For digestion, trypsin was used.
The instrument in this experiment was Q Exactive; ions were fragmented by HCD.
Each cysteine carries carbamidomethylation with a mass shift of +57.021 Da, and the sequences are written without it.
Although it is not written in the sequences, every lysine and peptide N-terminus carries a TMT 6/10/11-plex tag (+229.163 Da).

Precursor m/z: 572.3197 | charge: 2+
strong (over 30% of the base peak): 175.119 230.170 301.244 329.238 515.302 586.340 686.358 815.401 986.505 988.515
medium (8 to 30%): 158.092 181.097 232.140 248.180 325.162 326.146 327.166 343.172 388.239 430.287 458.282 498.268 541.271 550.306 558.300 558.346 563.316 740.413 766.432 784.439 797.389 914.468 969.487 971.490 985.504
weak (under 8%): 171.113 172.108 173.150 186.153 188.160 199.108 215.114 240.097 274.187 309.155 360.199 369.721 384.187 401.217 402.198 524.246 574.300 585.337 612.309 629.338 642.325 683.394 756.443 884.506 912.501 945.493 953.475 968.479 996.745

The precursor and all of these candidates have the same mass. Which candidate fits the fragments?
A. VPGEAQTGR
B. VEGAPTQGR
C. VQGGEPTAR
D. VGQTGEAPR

Select B (VEGAPTQGR). Compare the matched b and y ions: 6 for A, 14 for B, 3 for C and 3 for D.

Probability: 99%
Identified fragments:
mz,ion
158.092,y1-NH3
171.113,internal-PT-CO
175.119,y1
181.097,internal-PT-H2O
199.108,internal-PT
215.114,y2-NH3
230.170,intact tag
232.140,y2
301.244,a1
309.155,internal-PTQ-H2O
327.166,internal-PTQ
329.238,b1
343.172,y3-NH3
360.199,y3
384.187,internal-PTQG
430.287,a2
458.282,b2
515.302,b3
541.271,y5-NH3
558.300,y5
558.346,a4
563.316,precursor-H2O(2+)
586.340,b4
612.309,y6-NH3
629.338,y6
683.394,b5
686.358,y7
756.443,a6
766.432,b6-H2O
784.439,b6
797.389,y8-H2O
815.401,y8
884.506,a7
912.501,b7